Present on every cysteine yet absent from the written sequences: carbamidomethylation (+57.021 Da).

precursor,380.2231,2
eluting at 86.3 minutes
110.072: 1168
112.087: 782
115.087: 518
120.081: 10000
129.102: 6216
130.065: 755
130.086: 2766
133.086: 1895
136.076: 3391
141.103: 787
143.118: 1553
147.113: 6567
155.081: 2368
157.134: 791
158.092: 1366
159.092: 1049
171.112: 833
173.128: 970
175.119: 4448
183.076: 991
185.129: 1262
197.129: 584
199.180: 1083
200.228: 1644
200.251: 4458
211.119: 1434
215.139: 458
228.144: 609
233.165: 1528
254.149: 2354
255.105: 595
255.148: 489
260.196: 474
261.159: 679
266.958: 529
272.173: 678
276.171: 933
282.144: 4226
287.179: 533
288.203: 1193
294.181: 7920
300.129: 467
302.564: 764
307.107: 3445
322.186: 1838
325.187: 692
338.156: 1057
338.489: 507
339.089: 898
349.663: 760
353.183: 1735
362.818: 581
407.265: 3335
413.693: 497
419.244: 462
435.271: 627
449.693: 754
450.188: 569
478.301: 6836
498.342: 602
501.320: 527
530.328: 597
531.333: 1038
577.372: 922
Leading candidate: [-17.0265]-QAVALFK
Certainty: 99%
PTMs: cyclisation to pyroglutamate on the N-terminus
Chemical formula: C37H58N8O9
Monoisotopic mass: 758.4327 Da
Precursor error: -1.4 ppm
Cleavages seen: 5 of 6
What each peak is: 120.081 is imm F, 129.102 is y1-H2O, 130.086 is y1-NH3, 143.118 is internal AV-CO, 147.113 is y1, 155.081 is a2, 157.134 is internal AL-CO, 171.112 is internal AV, 183.076 is b2, 185.129 is internal AL, 233.165 is internal LF-CO, 254.149 is a3, 261.159 is internal LF, 276.171 is y2-H2O, 282.144 is b3, 294.181 is y2, 325.187 is a4, 353.183 is b4, 407.265 is y3, 478.301 is y4, 577.372 is y5

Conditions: The biological source of the sample is Tenebrio molitor. Gonad proteins digested to peptides; EASY-nLC 1200 with C18 trap and 15 cm analytical column, 120-min gradient, Q Exactive HF, data-dependent acquisition. Experimental condition: material: ovary; time: 1 days post-eclosion. Digested with trypsin. Instrument: Q Exactive HF; fragmentation: HCD.